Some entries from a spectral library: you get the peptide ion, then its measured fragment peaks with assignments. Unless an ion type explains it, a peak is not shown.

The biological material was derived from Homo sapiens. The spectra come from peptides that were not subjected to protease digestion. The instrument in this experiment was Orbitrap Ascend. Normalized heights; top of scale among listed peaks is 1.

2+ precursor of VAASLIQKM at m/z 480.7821
143.118  0.65 a2
171.113  0.34 b2
242.150  0.23 b3
278.154  0.28 y2
389.185  0.17 y3-17
406.212  0.18 y3
519.295  0.30 y4
632.381  0.15 y5
719.414  0.34 y6
790.450  1.00 y7
861.485  0.65 y8
Conf.: 99%